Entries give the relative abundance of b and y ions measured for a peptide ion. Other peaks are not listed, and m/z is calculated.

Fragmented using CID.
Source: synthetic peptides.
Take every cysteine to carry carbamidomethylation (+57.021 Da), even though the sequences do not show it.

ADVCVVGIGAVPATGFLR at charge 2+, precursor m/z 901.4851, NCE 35
286.140	1	b3
288.203	1	y2
435.271	1	y3
446.170	1	b4
466.272	1	y9^2
492.293	2	y4
494.782	1	y10^2
551.324	1	y11^2
593.341	3	y5
629.369	1	y13^2
664.378	1	y6
678.904	1	y14^2
701.329	7	b7
758.919	1	y15^2
761.430	100	y7
814.413	36	b8
860.499	24	y8
865.967	1	y17^2
871.434	11	b9
931.536	18	y9
942.471	19	b10
988.557	78	y10
1041.540	55	b11
1101.641	8	y11
1138.593	1	b12
1158.663	29	y12
1209.630	1	b13
1257.731	11	y13
1310.677	1	b14
1356.800	1	y14
1367.699	1	b15
1514.767	1	b16
1516.830	1	y15
1627.851	1	b17

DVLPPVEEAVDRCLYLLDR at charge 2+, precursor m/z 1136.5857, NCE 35
328.187	1	b3
403.230	3	y3
425.239	1	b4
516.314	9	y4
522.292	1	b5
612.314	3	y9^2
621.361	2	b6
660.843	1	b12^2
679.377	18	y5
697.366	50	y11^2
750.403	8	b7
761.888	54	y12^2
792.461	15	y6
797.401	2	b14^2
826.409	8	y13^2
875.943	4	y14^2
878.932	5	b15^2
879.446	13	b8
924.470	17	y15^2
935.474	44	b16^2
950.483	17	b9
952.492	47	y7
992.016	6	b17^2
1049.530	27	b18^2
1049.551	27	b10
1108.593	100	y8
1164.578	15	b11
1223.620	2	y9
1320.679	9	b12
1322.688	4	y10
1393.726	7	y11
1480.710	7	b13
1522.768	2	y12
1593.794	8	b14
1651.811	1	y13
1750.879	1	y14
1756.857	8	b15
1847.932	1	y15
1869.942	5	b16
1983.026	15	b17

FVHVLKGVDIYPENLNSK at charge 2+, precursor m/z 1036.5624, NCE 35
348.188	4	y3
384.203	27	b3
461.272	5	y4
483.271	34	b4
498.287	1	b9^2
575.315	13	y5
596.355	49	b5
646.330	1	y11^2
704.357	3	y6
724.450	18	b6
738.888	1	y13^2
749.409	3	b13^2
781.472	12	b7
795.430	2	y14^2
801.410	99	y7
806.430	2	b14^2
862.972	6	b15^2
880.540	31	b8
913.494	40	y16^2
919.994	6	b16^2
963.028	4	y17^2
963.510	8	b17^2
964.473	60	y8
995.567	48	b9
1077.557	50	y9
1108.651	47	b10
1192.584	40	y10
1271.715	85	b11
1291.653	13	y11
1348.674	100	y12
1368.767	2	b12
1476.769	33	y13
1497.810	10	b13
1589.853	28	y14
1611.853	5	b14
1688.922	7	y15
1724.937	8	b15
1825.981	1	y16
1838.980	2	b16
1926.012	1	b17

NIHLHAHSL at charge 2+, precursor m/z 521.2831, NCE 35
214.119	1	y4^2
219.134	10	y2
228.134	7	b2
308.172	1	b5^2
339.190	2	y6^2
356.193	19	y3
365.193	25	b3
407.720	100	y7^2
412.220	52	b7^2
427.230	13	y4
455.736	64	b8^2
478.277	22	b4
564.289	30	y5
615.336	18	b5
677.373	33	y6
686.373	21	b6
814.432	43	y7
823.432	17	b7
910.464	1	b8
927.516	1	y8